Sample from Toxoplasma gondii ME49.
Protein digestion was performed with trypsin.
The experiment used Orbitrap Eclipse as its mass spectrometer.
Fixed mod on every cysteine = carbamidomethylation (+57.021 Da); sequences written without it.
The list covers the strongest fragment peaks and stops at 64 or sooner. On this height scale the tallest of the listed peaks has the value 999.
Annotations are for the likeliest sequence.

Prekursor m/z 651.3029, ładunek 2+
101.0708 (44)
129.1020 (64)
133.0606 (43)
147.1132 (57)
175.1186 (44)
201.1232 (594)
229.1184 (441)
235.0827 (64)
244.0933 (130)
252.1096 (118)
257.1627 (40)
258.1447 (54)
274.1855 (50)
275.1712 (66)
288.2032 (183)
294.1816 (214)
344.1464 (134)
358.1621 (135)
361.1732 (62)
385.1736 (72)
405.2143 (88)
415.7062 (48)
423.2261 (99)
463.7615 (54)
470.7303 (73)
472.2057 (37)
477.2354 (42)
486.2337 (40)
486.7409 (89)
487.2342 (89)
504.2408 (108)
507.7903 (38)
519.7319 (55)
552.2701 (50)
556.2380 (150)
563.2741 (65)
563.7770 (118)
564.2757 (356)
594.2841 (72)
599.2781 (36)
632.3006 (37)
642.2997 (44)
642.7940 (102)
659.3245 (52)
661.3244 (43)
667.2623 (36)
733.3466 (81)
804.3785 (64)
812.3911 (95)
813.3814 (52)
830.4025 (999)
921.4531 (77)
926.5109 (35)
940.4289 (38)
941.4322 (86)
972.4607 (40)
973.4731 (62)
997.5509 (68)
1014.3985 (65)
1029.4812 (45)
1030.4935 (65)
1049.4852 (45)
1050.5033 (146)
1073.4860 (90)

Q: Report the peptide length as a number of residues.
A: 11 residues long.

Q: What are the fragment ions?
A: 147.11: y1 +K, 275.17: y2 +Q, 504.24: y4 +ND, 632.30: y5 +Q, 733.35: y6 +T, 830.40: y7 +P, 415.71: y7(2+), 1073.49: y9 +DQ, 229.12: b2 +DL, 344.15: b3 +D, 472.21: b4 +Q, 129.10: y1-18, 257.16: y2-18, 258.14: y2-17, 486.23: y4-18, 812.39: y7-18, 813.38: y7-17, 941.43: y8-17, 470.73: y8-18(2+), 201.12: a2, 642.30: precursor-18(2+), 642.79: precursor-17(2+), 244.09: int. DQ, 556.24: int. PTQND, 101.07: imm Q

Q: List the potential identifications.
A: {"DLDQPTQNDQK": 0.99}

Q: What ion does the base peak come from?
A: The ion y7 accounts for m/z 830.4025: the last 7 residues (PTQNDQK), charge 1+.